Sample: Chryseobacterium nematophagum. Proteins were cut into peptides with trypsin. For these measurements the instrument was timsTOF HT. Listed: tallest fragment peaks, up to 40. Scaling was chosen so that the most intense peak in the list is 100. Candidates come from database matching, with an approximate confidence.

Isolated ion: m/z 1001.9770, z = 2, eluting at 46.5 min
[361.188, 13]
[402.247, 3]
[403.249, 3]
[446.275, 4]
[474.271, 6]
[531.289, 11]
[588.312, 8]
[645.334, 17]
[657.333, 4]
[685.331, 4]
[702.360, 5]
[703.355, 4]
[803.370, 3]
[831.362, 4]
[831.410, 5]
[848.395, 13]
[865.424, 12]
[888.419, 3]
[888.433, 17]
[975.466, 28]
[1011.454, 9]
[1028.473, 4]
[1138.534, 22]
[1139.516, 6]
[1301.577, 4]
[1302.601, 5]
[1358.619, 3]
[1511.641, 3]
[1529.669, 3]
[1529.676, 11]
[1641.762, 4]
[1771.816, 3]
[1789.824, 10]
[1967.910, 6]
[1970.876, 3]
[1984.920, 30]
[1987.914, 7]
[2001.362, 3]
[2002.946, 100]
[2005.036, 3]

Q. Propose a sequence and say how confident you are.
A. VNFINNYYSGWNENIR (confidence 99%)

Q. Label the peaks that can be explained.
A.
402.25  y3
531.29  y4
645.33  y5
831.41  y6
888.43  y7
975.47  y8
1138.53  y9
1301.58  y10
1529.68  y12
1789.82  y14
361.19  b3
474.27  b4
588.31  b5
702.36  b6
865.42  b7
1028.47  b8
1358.62  b11
1771.82  y14-H2O
685.33  b6-NH3
848.40  b7-NH3
1011.45  b8-NH3
446.28  a4
2002.95  precursor

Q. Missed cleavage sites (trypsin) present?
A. Missed cleavages: none.

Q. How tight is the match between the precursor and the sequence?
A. The calculated value is m/z 1001.9739, and the resulting error is +3.1 ppm.